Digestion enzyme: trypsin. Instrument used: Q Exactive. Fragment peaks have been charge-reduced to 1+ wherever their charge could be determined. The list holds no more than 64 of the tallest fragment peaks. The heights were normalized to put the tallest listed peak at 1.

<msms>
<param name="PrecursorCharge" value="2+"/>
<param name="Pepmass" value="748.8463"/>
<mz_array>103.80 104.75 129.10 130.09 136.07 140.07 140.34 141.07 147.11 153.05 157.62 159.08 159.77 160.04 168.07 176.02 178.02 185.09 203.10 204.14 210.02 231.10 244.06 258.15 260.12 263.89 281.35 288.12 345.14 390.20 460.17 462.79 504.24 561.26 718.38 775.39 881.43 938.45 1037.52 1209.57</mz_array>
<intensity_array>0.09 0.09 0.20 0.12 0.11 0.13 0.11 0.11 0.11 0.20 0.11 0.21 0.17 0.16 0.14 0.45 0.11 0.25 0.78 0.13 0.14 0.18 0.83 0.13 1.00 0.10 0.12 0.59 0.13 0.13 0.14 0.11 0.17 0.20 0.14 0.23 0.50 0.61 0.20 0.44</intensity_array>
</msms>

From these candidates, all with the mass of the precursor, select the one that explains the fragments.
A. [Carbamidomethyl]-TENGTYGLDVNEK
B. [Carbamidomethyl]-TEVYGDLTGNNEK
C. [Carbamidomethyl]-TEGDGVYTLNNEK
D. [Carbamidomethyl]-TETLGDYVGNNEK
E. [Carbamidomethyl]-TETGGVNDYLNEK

C
Ion types: b and y; matched: 5 for A, 8 for B, 11 for C, 7 for D and 5 for E.

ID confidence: 0.85
Ions assigned: 129.10 = y1-18 | 130.09 = y1-17 | 136.07 = imm. Y | 147.11 = y1 | 159.08 = b1 | 258.15 = y2-18 | 260.12 = a2 | 288.12 = b2 | 345.14 = b3 | 390.20 = y3 | 460.17 = b4 | 504.24 = y4 | 718.38 = y6 | 881.43 = y7 | 1037.52 = y9 | 1209.57 = y11